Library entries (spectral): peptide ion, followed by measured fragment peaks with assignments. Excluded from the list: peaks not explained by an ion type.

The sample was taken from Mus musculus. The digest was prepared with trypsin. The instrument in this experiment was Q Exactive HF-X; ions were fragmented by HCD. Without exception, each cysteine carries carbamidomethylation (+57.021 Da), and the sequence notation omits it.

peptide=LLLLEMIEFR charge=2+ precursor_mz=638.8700
104.053; 141 (M immonium)
120.081; 685 (F immonium)
175.119; 199 (y1)
199.181; 515 (a2)
227.176; 1000 (b2)
322.188; 162 (y2)
340.262; 168 (b3)
695.355; 278 (y5)
824.398; 523 (y6)
937.482; 428 (y7)
1050.562; 342 (y8)
How sure: 99%

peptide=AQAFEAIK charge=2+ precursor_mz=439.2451
102.055; 235 (E immonium)
120.081; 891 (F immonium)
129.103; 877 (y1-H2O)
130.087; 455 (y1-NH3)
147.113; 726 (y1)
183.077; 581 (b2-NH3)
200.103; 593 (b2)
260.197; 136 (y2)
331.235; 179 (y3)
348.157; 235 (internal AFE)
394.719; 205 (y7-H2O^2)
401.179; 189 (b4-NH3)
419.192; 385 (internal AFEA)
607.345; 215 (y5)
678.383; 1000 (y6)
789.416; 275 (y7-NH3)
How sure: 99%

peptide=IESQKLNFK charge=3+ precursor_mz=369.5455
101.072; 50 (Q immonium)
102.056; 68 (E immonium)
120.081; 198 (F immonium)
129.103; 1000 (y1-H2O)
130.087; 146 (y1-NH3)
147.113; 208 (y1)
215.140; 173 (a2)
243.135; 51 (b2)
294.181; 120 (y2)
380.727; 57 (y6-NH3^2)
408.226; 90 (y3)
432.749; 161 (y7^2)
488.268; 257 (y8-H2O^2)
497.273; 151 (y8^2)
503.302; 60 (y4-H2O)
521.311; 126 (y4)
649.404; 140 (y5)
How sure: 99%

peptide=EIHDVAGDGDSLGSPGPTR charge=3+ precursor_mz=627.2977
102.056; 296 (a1)
110.072; 222 (H immonium)
158.092; 71 (y1-NH3)
175.120; 365 (y1)
215.139; 84 (a2)
243.135; 77 (b2)
253.093; 145 (internal HD)
264.151; 261 (y5^2)
352.163; 110 (internal HDV)
380.195; 79 (b3)
430.241; 124 (y4)
495.221; 95 (b4)
527.295; 697 (y5)
539.725; 117 (b11-H2O^2)
548.733; 90 (b11^2)
594.286; 150 (b5)
614.333; 155 (y6)
653.337; 143 (y7-H2O)
665.320; 112 (b6)
671.348; 1000 (y7)
784.425; 106 (y8)
837.368; 99 (b8)
871.450; 106 (y9)
1009.419; 97 (b10)
1078.443; 258 (b11-H2O)
1096.461; 176 (b11)
How sure: 99%